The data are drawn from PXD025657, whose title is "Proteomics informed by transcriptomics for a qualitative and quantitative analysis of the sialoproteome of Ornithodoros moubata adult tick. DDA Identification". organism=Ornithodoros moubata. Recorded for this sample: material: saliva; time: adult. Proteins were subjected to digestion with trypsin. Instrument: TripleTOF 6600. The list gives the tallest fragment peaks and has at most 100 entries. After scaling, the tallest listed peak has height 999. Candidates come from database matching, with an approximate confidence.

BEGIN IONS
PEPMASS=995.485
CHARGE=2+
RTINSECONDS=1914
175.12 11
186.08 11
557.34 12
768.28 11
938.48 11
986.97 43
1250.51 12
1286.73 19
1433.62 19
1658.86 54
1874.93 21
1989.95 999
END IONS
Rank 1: DTDEREQFNNALPIATR
Confidence: fairly high, 90%
PTMs: none
Intensity explained: 95%
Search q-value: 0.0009
Source protein: Heme lipoprotein (A0A1Z5LBS2)
Location: 24-40
Organism: Ornithodoros moubata
Neutral mass: 1988.955 Da
Peak identities: 175.12 is y1, 557.34 is y5, 986.97 is p-17(2+), 1433.62 is b12, 1658.86 is y14, 1874.93 is y16, 1989.95 is p